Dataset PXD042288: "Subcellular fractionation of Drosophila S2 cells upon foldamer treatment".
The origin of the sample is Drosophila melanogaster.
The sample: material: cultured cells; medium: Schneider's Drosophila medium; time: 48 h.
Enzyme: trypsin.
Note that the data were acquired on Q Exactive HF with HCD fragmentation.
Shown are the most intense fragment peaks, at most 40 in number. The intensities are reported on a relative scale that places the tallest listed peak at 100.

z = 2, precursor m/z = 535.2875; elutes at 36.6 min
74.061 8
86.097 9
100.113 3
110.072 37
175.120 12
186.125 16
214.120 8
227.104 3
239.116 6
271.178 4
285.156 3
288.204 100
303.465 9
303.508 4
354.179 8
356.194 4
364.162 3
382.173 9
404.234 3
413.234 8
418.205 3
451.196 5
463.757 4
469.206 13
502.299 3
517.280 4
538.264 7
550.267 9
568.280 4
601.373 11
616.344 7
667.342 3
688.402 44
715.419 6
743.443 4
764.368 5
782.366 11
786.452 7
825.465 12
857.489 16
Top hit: [+42.0106]-TTHSVVDLR
ID confidence: 0.99
Modified residues: acetylation on the N-terminus; Molecular formula: C45H76N14O16; Theoretical neutral mass: 1068.5564 Da; Precursor mass error: +3.8 ppm; Share of listed intensity explained: 77%; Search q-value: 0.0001; From protein: LD34157p (Dmel\CG10184, Q9VCK6); Order taken from the database: none
Peak identities: 175.120 y1 +R, 288.204 y2 +L, 502.299 y4 +VD, 601.373 y5 +V, 688.402 y6 +S, 825.465 y7 +H, 413.234 y7++, 463.757 y8++ +T, 382.173 b3 +[+42.0106]-TTH, 469.206 b4 +S, 568.280 b5 +V, 667.342 b6 +V, 782.366 b7 +D, 271.178 y2-NH3, 404.234 y7-H2O++, 227.104 b2-H2O, 364.162 b3-H2O, 451.196 b4-H2O, 550.267 b5-H2O, 764.368 b7-H2O, 354.179 a3, 239.116 int TH, 74.061 immonium T, 86.097 immonium L/I, 110.072 immonium H
Apparently also in the isolation window: NVAAVVVGADR, 2+, precursor 535.80. Ions: 214.120 b2, 285.156 b3, 356.194 b4, 418.205 y4, 616.344 y6, 786.452 y8, 857.489 y9